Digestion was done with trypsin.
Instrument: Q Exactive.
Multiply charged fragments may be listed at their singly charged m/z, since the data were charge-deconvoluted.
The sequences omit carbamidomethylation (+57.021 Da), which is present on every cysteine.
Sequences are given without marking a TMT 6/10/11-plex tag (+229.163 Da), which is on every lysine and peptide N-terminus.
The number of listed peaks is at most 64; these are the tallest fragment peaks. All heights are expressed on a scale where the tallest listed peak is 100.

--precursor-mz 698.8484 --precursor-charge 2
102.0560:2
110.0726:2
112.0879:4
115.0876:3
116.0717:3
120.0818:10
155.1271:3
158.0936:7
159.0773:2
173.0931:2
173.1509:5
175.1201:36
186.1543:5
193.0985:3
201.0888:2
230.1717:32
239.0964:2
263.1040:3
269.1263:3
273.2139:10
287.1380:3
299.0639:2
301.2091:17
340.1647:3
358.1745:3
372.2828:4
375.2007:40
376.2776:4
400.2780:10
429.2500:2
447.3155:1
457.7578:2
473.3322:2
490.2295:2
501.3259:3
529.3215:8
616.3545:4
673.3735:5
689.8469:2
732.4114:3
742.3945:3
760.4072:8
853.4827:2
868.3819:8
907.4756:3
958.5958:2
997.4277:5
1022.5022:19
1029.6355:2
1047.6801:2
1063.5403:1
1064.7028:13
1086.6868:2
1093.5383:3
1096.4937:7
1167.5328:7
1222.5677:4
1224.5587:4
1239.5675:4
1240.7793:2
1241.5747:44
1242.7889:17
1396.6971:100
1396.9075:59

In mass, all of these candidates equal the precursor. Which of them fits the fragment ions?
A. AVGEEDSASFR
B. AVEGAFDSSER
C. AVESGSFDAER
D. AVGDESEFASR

C

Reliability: 99%
Marked peaks: 175.1201 [y1+] | 375.2007 [y3+] | 490.2295 [y4+] | 868.3819 [y8+] | 997.4277 [y9+] | 1096.4937 [y10+] | 301.2091 [b1+] | 400.2780 [b2+] | 529.3215 [b3+] | 616.3545 [b4+] | 673.3735 [b5+] | 760.4072 [b6+] | 907.4756 [b7+] | 1022.5022 [b8+] | 1093.5383 [b9+] | 158.0936 [y1-NH3+] | 287.1380 [y2-NH3+] | 358.1745 [y3-NH3+] | 742.3945 [b6-H2O+] | 273.2139 [a1+] | 372.2828 [a2+] | 501.3259 [a3+] | 732.4114 [a6+] | 689.8469 [precursor-H2O++] | 1396.6971 [precursor+] | 102.0560 [immonium E] | 112.0879 [immonium R-NH3] | 120.0818 [immonium F] | 230.1717 [tag ion]